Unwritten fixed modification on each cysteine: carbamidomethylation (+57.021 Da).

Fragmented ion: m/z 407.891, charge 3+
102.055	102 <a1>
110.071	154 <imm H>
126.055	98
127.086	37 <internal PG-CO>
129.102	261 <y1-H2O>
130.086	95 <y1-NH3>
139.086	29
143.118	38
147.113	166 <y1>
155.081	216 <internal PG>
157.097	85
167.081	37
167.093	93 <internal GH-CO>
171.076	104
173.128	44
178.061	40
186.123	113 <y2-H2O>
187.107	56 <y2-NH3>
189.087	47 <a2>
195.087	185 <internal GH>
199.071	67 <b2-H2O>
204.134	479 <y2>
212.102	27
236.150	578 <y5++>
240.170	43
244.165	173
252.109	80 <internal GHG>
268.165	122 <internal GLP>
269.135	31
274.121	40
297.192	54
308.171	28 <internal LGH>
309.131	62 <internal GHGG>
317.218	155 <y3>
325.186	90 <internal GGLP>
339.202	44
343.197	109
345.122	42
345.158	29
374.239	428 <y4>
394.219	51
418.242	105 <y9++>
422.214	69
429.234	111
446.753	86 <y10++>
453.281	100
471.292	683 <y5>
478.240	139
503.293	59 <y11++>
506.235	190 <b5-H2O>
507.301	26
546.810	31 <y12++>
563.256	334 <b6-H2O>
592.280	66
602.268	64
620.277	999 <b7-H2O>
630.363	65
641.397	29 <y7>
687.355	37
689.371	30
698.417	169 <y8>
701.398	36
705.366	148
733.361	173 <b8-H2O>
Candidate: ESLGHGGLPGLGK
Conf.: secure
Bonds covered: 11 of 12 | Protein match: Myosin light chain kinase 3 (MYLK3, Q32MK0) | Location: 7-19 | Measured neutral mass: 1220.651 Da | Order not fixed by the main ion series: G7-L8

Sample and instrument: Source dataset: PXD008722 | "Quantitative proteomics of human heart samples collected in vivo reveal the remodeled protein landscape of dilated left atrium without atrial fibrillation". Sample origin: Homo sapiens. Recorded for this sample: material: right atrium biopsy; clinical group: mitral valve regurgitation; fraction: 1. Cleaved with trypsin. Tandem mass spectra were obtained on Q Exactive by means of HCD fragmentation.